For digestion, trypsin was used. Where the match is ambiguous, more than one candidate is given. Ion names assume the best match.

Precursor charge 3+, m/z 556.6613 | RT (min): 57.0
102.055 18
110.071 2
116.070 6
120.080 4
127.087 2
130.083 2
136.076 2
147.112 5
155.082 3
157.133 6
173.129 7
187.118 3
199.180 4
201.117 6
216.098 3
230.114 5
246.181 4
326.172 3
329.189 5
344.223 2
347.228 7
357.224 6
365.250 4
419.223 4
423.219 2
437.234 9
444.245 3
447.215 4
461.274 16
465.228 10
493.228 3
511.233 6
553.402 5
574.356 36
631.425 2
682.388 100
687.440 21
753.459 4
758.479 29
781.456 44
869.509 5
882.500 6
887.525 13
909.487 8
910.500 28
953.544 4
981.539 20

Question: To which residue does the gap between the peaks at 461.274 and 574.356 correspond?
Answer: The difference is 113.082, which corresponds to leucine or isoleucine (L/I), residue mass 113.084.

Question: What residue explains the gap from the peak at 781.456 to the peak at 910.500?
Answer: Gap: 129.044 | Match: glutamate (E) | Residue mass: 129.043

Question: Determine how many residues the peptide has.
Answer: 15 amino acid residues.

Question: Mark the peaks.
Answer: 147.11 is y1 +K; 246.18 is y2 +V; 347.23 is y3 +T; 461.27 is y4 +N; 574.36 is y5 +I; 687.44 is y6 +I; 344.22 is y6++; 758.48 is y7 +A; 887.53 is y8 +E; 357.22 is b3 +SIR; 682.39 is b6 +PLD; 781.46 is b7 +V; 910.50 is b8 +E; 981.54 is b9 +A; 444.25 is y4-NH3; 869.51 is y8-H2O; 173.13 is a2; 753.46 is a7; 882.50 is a8; 953.54 is a9; 216.10 is NT internal; 326.17 is PLD internal; 102.06 is imm(E)

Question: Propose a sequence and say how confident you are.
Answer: SIRPLDVEAIINTVK, confident

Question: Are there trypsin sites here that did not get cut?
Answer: Missed sites: 0.

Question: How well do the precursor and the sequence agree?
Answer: Against the calculated m/z of 556.6612, the error is +0.2 ppm.

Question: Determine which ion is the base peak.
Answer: m/z 682.388 is due to b6, that is, the first 6 residues (SIRPLD), charge 1+.